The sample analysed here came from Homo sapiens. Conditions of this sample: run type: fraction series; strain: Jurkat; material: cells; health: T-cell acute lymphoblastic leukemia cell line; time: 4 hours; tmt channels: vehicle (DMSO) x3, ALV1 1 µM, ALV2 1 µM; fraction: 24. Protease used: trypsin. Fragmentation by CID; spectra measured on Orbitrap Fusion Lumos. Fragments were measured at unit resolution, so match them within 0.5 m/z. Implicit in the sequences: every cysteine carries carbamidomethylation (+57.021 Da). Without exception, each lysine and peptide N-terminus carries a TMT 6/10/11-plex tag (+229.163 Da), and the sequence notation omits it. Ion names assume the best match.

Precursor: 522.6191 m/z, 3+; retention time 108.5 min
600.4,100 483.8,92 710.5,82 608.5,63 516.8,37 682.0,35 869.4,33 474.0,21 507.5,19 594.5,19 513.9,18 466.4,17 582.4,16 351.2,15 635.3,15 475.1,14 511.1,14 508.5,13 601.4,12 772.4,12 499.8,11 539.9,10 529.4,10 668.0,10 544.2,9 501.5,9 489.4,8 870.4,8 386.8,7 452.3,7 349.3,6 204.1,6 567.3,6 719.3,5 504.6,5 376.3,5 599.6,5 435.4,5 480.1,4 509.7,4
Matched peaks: y2 +GQ = 204.1 | y3 +F = 351.2 | y5 +FH = 635.3 | y6 +H = 772.4 | y6^2+ = 386.8 | y7 +P = 869.4 | y7^2+ = 435.4 | y8^2+ +P = 483.8 | b3 +VLS = 529.4 | b4 +A = 600.4 | b5^2+ +P = 349.3 | b7^2+ +PH = 466.4 | b8^2+ +F = 539.9 | b9^2+ +H = 608.5 | b10^2+ +F = 682.0 | b11^2+ +G = 710.5 | b11^3+ = 474.0 | b4-H2O = 582.4 | a3 = 501.5 | parent-H2O^3+ = 516.8 | b4 13C = 601.4 | y7 13C = 870.4
Best match: VLSAPPHFHFGQ
Confidence in the match: 0.99
Also possible: none
Modifications: only the fixed ones
Molecular formula: C72[13C]4H109N18[15N]O17
Calculated monoisotopic mass: 1564.8353 Da
Explained intensity: 78%
Bonds covered: 9 of 11
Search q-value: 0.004
Measured neutral mass: 1564.835 Da
Residues whose order the peaks leave open: V1-S3